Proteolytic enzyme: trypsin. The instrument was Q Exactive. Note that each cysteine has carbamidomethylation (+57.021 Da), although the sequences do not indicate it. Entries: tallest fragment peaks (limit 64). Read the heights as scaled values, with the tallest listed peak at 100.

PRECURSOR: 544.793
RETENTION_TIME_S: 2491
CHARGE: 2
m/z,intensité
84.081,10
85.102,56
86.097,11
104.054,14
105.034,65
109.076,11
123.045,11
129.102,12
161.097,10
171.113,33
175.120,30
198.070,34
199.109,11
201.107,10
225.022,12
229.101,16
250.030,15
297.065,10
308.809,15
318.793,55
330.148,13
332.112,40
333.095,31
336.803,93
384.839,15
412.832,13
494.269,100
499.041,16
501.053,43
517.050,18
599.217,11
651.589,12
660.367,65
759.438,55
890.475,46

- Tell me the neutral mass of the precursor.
  1087.571 Da, found by subtracting 1.00728 from the m/z and multiplying the difference by 2.

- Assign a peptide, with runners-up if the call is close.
  TPMVEEVKR (confidence 99%)

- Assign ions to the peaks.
  84.081: K-NH3 immonium; 104.054: M immonium; 171.113: a2; 175.120: y1; 199.109: b2; 330.148: b3; 494.269: y8²⁺; 660.367: y5; 759.438: y6; 890.475: y7

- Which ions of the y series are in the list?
  y1, y5, y6, y7 and y8.